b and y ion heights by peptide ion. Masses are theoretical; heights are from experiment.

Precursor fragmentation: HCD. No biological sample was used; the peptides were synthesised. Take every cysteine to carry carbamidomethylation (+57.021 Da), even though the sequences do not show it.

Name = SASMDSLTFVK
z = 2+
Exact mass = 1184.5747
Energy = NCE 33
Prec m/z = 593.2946
m/z                    RelativeIntensity %    annotation
====================================================================
147.113                27                     y1
159.076                82                     b2
246.108                43                     b3
246.181                17                     y2
377.149                1                      b4
393.250                24                     y3
470.744                2                      y8^2
492.176                1                      b5
494.297                27                     y4
514.260                2                      y9^2
607.381                12                     y5
694.413                39                     y6
809.440                100                    y7
940.481                30                     y8
1027.513               66                     y9
1098.550               2                      y10

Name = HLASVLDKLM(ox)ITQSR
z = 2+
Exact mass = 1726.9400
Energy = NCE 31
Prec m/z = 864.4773
m/z                    RelativeIntensity %    annotation
====================================================================
175.119                3                      y1
251.150                30                     b2
322.187                6                      b3
390.210                1                      y3
409.219                3                      b4
491.257                4                      y4
508.288                5                      b5
604.341                2                      y5
621.372                4                      b6
736.399                6                      b7
739.406                7                      y13^2
751.377                3                      y6
795.948                5                      y14^2
864.461                100                    y7
977.578                2                      b9
992.556                5                      y8
1107.583               5                      y9
1220.667               7                      y10
1319.735               2                      y11
1406.767               4                      y12
1477.804               10                     y13
1590.888               2                      y14

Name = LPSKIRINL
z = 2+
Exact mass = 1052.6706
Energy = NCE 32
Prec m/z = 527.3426
m/z                    RelativeIntensity %    annotation
====================================================================
132.102                6                      y1
211.144                6                      b2
246.145                4                      y2
378.758                4                      y6^2
422.274                9                      y7^2
461.795                8                      b8^2
470.801                100                    y8^2
515.330                4                      y4
628.414                12                     y5
756.509                10                     y6
843.541                44                     y7
940.594                18                     y8

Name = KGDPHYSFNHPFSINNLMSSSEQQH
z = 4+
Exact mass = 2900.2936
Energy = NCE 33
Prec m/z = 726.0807
m/z                    RelativeIntensity %    annotation
====================================================================
156.077                100                    y1
186.124                1                      b2
284.135                11                     y2
301.151                51                     b3
358.154                2                      y6^2
393.182                4                      b7^2
401.670                2                      y7^2
412.194                8                      y3
467.190                3                      y8^2
505.565                6                      b13^3
523.738                2                      b9^2
535.262                7                      b5
541.237                9                      y4
581.274                10                     b15^3
592.268                11                     b10^2
619.285                11                     y16^3
628.269                18                     y5
640.794                3                      b11^2
656.983                2                      b17^3
698.326                7                      b6
706.322                2                      y18^3
714.328                11                     b12^2
715.301                22                     y6
757.844                13                     b13^2
802.333                59                     y7
814.386                12                     b14^2
871.408                48                     b15^2
928.429                66                     b16^2
932.426                2                      b8
933.373                30                     y8
984.971                11                     b17^2
1046.469               5                      b9
1050.491               2                      b18^2
1183.528               13                     b10

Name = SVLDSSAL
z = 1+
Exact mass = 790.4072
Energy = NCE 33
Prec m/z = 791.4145
m/z                    RelativeIntensity %    annotation
====================================================================
132.102                5                      y1
187.108                100                    b2
203.139                22                     y2
290.171                7                      y3
300.192                29                     b3
377.203                7                      y4
415.219                34                     b4
492.230                5                      y5
502.251                10                     b5
589.283                5                      b6
605.314                7                      y6

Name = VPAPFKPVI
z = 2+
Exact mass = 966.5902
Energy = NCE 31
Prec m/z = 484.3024
m/z                    RelativeIntensity %    annotation
====================================================================
132.102                9                      y1
197.128                43                     b2
231.170                4                      y2
268.166                12                     b3
328.223                32                     y3
350.723                74                     y6^2
369.221                7                      b7^2
386.242                5                      y7^2
418.755                2                      b8^2
434.768                48                     y8^2
456.318                14                     y4
603.386                8                      y5
640.382                7                      b6
700.439                100                    y6
737.434                3                      b7
771.476                40                     y7
868.529                12                     y8